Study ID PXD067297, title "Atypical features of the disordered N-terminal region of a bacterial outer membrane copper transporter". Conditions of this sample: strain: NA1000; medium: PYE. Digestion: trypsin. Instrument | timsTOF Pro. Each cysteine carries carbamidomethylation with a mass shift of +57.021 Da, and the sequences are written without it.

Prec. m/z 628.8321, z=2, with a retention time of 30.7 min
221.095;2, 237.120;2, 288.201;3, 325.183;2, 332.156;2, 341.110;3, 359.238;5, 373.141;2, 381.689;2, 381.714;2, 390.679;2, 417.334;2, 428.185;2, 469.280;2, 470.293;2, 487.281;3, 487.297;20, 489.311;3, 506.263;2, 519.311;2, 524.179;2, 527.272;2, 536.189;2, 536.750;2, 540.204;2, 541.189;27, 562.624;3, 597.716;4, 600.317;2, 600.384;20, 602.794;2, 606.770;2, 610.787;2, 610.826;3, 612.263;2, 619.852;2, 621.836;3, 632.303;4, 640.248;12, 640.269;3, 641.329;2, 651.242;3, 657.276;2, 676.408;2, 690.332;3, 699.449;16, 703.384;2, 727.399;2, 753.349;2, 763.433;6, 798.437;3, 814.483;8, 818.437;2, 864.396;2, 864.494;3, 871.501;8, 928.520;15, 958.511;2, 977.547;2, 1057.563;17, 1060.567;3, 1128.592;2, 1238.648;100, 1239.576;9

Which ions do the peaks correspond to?
- y2, 288.201
- y3, 359.238
- y4, 487.297
- y5, 600.384
- y6, 699.449
- y7, 814.483
- y8, 871.501
- y9, 928.520
- y10, 1057.563
- y11, 1128.592
- b7, 657.276
- b6-H2O, 540.204
- b6-NH3, 541.189
- b7-NH3, 640.248
- b8-NH3, 753.349

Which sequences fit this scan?
QAEGGDVIQALR
Confidence: 0.99
Lower-ranked matches: nothing close